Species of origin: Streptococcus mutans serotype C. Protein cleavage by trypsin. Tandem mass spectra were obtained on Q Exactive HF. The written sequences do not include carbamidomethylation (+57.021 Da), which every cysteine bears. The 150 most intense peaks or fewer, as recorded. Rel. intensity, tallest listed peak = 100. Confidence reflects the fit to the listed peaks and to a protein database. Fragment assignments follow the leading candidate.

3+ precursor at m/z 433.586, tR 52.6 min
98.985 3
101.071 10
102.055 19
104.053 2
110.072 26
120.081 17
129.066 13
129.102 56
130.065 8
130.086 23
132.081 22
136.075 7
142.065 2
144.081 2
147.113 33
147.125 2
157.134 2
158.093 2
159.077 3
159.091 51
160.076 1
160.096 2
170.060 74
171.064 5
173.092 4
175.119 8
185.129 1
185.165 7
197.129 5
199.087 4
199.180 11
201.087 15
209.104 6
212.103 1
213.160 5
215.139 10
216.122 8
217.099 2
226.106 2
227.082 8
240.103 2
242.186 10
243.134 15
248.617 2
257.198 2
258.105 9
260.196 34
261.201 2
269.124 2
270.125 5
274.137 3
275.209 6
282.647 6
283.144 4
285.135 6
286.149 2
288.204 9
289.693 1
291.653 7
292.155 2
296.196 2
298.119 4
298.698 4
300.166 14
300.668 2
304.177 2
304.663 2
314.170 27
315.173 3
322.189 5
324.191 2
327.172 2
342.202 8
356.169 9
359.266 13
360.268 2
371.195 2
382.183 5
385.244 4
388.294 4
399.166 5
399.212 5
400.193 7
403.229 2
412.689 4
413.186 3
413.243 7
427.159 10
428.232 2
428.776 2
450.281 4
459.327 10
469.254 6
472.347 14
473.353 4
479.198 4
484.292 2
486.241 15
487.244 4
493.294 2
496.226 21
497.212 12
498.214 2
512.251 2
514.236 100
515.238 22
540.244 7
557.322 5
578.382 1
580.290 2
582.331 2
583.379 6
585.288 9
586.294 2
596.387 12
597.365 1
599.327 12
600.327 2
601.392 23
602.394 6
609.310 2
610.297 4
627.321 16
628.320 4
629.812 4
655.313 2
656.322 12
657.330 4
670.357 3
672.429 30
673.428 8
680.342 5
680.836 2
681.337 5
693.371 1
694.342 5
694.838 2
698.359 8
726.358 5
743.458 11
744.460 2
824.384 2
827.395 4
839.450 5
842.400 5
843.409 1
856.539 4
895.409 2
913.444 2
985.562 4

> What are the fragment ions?
- y1, 147.113
- y2, 260.196
- y3, 359.266
- y4, 472.347
- y5, 601.392
- y6, 672.429
- y8++, 450.281
- b2, 286.149
- b3, 400.193
- b4, 514.236
- b5, 627.321
- b6, 698.359
- b7, 827.395
- y1-H2O, 129.102
- y1-NH3, 130.086
- y2-H2O, 242.186
- y5-H2O, 583.379
- b2-NH3, 269.124
- b3-H2O, 382.183
- b4-H2O, 496.226
- b4-NH3, 497.212
- b4-H2O++, 248.617
- b5-H2O, 609.310
- b5-NH3, 610.297
- b6-H2O, 680.342
- b6-NH3, 681.337
- a1, 102.055
- a4, 486.241
- a5, 599.327
- internal LAE, 314.170
- internal ELV-H2O, 324.191
- internal ELV, 342.202
- y2 isotope, 261.201
- internal LAE isotope, 315.173
- y3 isotope, 360.268
- y4 isotope, 473.353
- a4 isotope, 487.244
- b4-NH3 isotope, 498.214
- b4 isotope, 515.238
- a5 isotope, 600.327
- y5 isotope, 602.394
- b5 isotope, 628.320
- y6 isotope, 673.428

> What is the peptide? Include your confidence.
ERNNLAELVLK (confident)
Probably mixed in: WGAEIFHALKK, charge 3, m/z 433.91; its peaks: y2 275.209, y3 388.294, y4 459.327, y5 596.387, y6 743.458, y7 856.539